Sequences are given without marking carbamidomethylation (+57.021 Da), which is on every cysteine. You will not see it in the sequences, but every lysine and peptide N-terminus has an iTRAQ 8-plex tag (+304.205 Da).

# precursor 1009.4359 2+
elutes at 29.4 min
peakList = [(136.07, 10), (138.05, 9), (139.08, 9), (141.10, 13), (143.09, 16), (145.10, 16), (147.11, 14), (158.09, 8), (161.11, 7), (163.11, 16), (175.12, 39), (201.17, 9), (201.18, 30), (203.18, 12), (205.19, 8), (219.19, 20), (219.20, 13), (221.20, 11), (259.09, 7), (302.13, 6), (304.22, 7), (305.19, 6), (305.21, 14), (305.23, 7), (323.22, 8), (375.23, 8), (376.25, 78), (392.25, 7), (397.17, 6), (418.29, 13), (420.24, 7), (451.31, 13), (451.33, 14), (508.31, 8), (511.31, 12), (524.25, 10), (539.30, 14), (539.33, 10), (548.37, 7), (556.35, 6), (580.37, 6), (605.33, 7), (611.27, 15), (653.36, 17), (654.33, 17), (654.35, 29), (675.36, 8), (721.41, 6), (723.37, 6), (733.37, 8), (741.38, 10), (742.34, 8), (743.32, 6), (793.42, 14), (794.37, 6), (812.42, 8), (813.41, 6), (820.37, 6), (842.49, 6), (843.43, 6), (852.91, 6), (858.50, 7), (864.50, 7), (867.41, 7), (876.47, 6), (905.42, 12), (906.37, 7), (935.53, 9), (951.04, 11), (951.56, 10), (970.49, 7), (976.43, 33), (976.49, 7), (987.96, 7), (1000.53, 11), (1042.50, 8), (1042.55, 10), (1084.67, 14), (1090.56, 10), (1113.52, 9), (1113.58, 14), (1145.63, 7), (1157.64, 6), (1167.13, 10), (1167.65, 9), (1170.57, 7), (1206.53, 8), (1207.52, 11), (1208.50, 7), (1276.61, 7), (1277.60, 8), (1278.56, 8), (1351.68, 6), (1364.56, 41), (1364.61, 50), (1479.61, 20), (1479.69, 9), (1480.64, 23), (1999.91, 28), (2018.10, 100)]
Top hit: AYDSATEAYMSSFDR, 0.99
PTMs: only the fixed ones
Calculated mass: 2016.9042 Da
Intensity explained: 28%
Precursor neutral mass: 2016.857 Da
Peak annotations: 158.09 y1-NH3+, 175.12 y1+, 305.21 whole tag, 376.25 b1+, 511.31 a2+, 524.25 y4+, 539.30 b2+, 611.27 y5+, 654.35 b3+, 723.37 b4-H2O+, 741.38 b4+, 812.42 b5+, 976.43 y8+, 1042.50 b7+, 1113.52 b8+, 1206.53 y10+, 1276.61 b9+, 1364.56 y12+, 1479.61 y13+

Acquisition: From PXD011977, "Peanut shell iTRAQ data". Sample organism: Arachis hypogaea. Conditions of this sample: run type: fraction series; material: shell; extract: high-pH reversed-phase peptide fraction; itraq channels: mixed treatment conditions. Digestion was done with trypsin. Source instrument: TripleTOF 5600.